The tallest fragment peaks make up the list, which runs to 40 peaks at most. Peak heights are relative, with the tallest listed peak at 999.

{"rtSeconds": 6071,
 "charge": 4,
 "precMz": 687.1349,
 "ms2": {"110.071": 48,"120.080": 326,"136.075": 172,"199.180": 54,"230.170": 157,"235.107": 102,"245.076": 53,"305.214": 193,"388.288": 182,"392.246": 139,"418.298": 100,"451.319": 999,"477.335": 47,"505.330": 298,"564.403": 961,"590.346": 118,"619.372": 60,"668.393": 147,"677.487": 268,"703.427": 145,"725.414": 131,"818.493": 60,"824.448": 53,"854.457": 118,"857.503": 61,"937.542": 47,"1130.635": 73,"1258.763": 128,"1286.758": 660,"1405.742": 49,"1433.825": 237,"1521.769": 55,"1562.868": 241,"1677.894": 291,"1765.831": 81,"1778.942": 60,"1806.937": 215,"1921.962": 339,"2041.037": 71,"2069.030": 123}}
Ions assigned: 451.319 is y1; 564.403 is y2; 677.487 is y3; 392.246 is b1; 505.330 is b2; 668.393 is b3; 725.414 is b4; 854.457 is b5; 1286.758 is b6; 1433.825 is b7; 1562.868 is b8; 1677.894 is b9; 1806.937 is b10; 1921.962 is b11; 2069.030 is b12; 477.335 is a2; 1258.763 is a6; 1778.942 is a10; 2041.037 is a12; 245.076 is ED internal; 619.372 is GEK[+304.2071] internal; 824.448 is K[+304.2071]FED internal; 120.080 is imm. F; 136.075 is imm. Y; 305.214 is whole tag
Ranking: {"[+304.2071]-SIYGEK[+304.2071]FEDEN[+0.9840]FILK[+304.2071]": "95%"}
Modifications: a TMTpro tag on the N-terminus, a TMTpro tag on K6, deamidation on N11 and a TMTpro tag on K15
Elemental formula: C109[13C]21H200N20[15N]6O37
Calculated monoisotopic mass: 2744.5094 Da
Mass error: +0.4 ppm
Cleavages seen: 14 of 14
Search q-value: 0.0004
Protein: Peptidyl-prolyl cis-trans isomerase A (Ppia, P17742)
Protein positions: 77-91
Protein's organism: Mus musculus
Precursor neutral mass: 2744.510 Da
Residues whose order the peaks leave open: none

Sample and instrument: Material from Mus musculus was analysed. Conditions of this sample: material: chondrocytes; extract: total protein (unenriched); fraction: 04. Protease: trypsin. Instrument of acquisition: Orbitrap Fusion Lumos.